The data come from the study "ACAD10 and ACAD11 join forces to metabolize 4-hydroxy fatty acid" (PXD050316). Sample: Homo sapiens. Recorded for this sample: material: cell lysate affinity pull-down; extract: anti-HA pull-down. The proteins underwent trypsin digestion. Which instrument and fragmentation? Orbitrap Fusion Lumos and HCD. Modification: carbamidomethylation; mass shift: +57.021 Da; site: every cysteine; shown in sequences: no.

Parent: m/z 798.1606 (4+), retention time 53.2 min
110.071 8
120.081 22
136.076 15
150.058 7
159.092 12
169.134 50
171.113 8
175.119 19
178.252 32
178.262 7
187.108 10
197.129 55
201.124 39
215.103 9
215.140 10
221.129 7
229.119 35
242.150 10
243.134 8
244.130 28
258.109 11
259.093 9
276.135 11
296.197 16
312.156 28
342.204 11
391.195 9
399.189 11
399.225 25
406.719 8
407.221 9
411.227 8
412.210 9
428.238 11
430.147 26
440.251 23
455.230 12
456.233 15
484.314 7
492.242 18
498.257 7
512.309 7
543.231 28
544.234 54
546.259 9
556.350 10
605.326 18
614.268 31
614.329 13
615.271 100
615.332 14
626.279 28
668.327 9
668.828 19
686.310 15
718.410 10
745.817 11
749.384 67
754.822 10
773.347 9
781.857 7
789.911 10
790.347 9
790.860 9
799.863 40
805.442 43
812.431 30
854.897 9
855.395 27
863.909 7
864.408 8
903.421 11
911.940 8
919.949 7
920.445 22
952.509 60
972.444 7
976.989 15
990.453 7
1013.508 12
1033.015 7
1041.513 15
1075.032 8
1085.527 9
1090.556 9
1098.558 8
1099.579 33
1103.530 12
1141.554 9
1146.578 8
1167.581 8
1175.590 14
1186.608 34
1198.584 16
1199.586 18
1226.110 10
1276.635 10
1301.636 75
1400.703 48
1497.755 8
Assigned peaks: {"175.119": "y1 +R", "614.329": "y4 +YYI", "812.431": "y6 +PT", "406.719": "y6^2+", "1013.508": "y8 +SN", "1198.584": "y10 +GQ", "668.327": "y11^2+ +H", "919.949": "y15^2+", "229.119": "b2 +DL", "342.204": "b3 +L", "399.225": "b4 +G", "512.309": "b5 +I", "455.230": "y7-NH3^2+", "498.257": "y8-H2O^2+", "790.860": "y13-NH3^2+", "854.897": "y14-NH3^2+", "201.124": "a2", "484.314": "a5", "110.071": "H immonium", "120.081": "F immonium", "136.076": "Y immonium", "1199.586": "y10 isotope"}
Top candidate: DLLGIQTTGPLELLQFDHGQSNPTYYIR
Posterior probability: 90%
Runners-up: -
Mass error: -0.3 ppm; Share of listed intensity explained: 18%; Backbone bonds with an ion: 11 of 27; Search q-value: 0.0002; Species: Homo sapiens; Neutral mass: 3188.613 Da; Order taken from the database: D1-L2, Q6-L13, L14-D17, G19-Q20, S21-N22, P23-T24, Y25-I27